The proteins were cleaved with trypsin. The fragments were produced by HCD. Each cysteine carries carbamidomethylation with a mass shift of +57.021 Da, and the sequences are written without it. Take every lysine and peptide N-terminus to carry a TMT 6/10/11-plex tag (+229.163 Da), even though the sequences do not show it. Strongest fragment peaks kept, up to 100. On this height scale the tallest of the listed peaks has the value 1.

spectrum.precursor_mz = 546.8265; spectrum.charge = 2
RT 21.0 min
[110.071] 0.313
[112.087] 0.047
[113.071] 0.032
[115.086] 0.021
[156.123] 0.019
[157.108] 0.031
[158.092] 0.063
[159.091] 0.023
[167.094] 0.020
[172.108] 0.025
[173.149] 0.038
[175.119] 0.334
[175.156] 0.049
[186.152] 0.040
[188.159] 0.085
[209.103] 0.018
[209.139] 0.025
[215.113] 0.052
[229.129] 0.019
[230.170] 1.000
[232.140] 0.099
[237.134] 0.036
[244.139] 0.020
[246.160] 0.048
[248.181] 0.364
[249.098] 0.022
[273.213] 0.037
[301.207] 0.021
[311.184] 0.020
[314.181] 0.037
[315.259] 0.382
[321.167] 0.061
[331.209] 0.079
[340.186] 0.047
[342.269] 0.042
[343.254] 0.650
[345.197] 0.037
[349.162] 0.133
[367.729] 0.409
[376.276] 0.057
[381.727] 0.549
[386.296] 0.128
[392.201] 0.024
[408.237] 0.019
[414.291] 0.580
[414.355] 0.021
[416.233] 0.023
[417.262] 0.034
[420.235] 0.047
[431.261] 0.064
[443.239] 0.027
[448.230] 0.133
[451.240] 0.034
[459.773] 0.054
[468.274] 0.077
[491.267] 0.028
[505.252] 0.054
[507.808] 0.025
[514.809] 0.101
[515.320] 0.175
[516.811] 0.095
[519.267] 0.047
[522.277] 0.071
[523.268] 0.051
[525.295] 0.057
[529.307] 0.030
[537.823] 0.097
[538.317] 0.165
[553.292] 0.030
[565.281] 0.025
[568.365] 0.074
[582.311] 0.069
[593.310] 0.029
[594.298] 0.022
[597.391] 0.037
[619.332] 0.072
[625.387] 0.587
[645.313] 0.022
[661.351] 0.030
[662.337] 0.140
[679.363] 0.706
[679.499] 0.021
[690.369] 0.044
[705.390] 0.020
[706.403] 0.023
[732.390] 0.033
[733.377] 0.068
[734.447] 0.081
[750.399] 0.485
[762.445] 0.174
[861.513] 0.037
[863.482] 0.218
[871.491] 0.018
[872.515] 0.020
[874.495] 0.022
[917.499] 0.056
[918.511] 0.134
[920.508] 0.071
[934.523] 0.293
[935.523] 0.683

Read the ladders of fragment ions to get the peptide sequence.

The precursor ion at m/z 546.8265 carries charge 2+, so its neutral mass is 1091.638 Da.

The y series is read from the C-terminus and starts from water plus a proton (19.018):
y1 175.119: +156.101 = R
y2 232.140: +57.021 = G
y3 331.209: +99.069 = V
y5 525.295: +194.086 = possibly G + H, or P + P (order not shown)
y6 582.311: +57.016 = G
y7 679.363: +97.052 = P
y8 750.399: +71.036 = A
From the end of the y ladder to the whole peptide (MH+): 342.25 = L/I with the terminal +229.16

With a proton (1.007) as the starting point, the b ladder from the N-terminus reads:
b1 343.254: +342.247 = L/I with the terminal +229.16
b2 414.291: +71.037 = A
b4 568.365: +154.074 = possibly G + P (order not shown)
b5 625.387: +57.022 = G
b6 762.445: +137.058 = H
b7 861.513: +99.068 = V
Delta mass, final b ion to full peptide (MH+ minus water): 213.12 = possibly G + R, or N + V (order not shown)

Sequence matched: LAPGGHVGR (theoretical mass 1091.640 Da). Caveat: nothing in these steps tells L from I.

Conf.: near certain
Ion assignments:
175.119 y1 +R
232.140 y2 +G
331.209 y3 +V
525.295 y5 +GH
582.311 y6 +G
679.363 y7 +P
340.186 y7^2
750.399 y8 +A
343.254 b1 +L
414.291 b2 +A
568.365 b4 +PG
625.387 b5 +G
762.445 b6 +H
381.727 b6^2
861.513 b7 +V
431.261 b7^2
459.773 b8^2 +G
157.108 y1-H2O
158.092 y1-NH3
215.113 y2-NH3
314.181 y3-NH3
451.240 y4-NH3
565.281 y6-NH3
662.337 y7-NH3
733.377 y8-NH3
315.259 a1
386.296 a2
597.391 a5
734.447 a6
537.823 prec-H2O^2
538.317 prec-NH3^2
209.139 internal HV-CO
237.134 internal HV
349.162 internal PGGH
448.230 internal PGGHV
505.252 internal PGGHVG
110.071 immonium H
112.087 immonium R-NH3
230.170 whole tag